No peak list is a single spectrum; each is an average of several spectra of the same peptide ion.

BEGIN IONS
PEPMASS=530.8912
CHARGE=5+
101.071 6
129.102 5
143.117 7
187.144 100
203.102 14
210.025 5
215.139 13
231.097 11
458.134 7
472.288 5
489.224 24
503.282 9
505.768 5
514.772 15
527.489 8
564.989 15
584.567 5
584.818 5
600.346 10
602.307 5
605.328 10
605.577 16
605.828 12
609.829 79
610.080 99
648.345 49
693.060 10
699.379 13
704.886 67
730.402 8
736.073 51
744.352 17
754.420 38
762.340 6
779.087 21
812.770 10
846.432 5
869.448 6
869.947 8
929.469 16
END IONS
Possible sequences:
1) TITEEIRDGKVISSREHVQSRPL (very likely)
Modified residues: none
Calculated mass: 2649.4198 Da
Bond coverage: 10 of 22
Protein: Keratin, type I cuticular Ha6 (KRT36, O76013)
Organism: Homo sapiens
Stretches of unproven order: T1-I2, I6-D8, G9-K10, S13-V18, S20-L23
Peaks accounted for:
187.144	a2
704.886	y12 2+
736.073	y19 3+
648.345	y11 2+
754.420	y13 2+
779.087	y20 3+
564.989	y15 3+
203.102	int(TE-CO)
215.139	b2
231.097	int(TE)
693.060	y18 3+
600.346	y5
812.770	y21 3+
503.282	y13 3+
527.489	parent-NH3 5+
101.071	immonium Q
472.288	y4

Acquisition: Taxon: Homo sapiens. Which fragmentation method? HCD.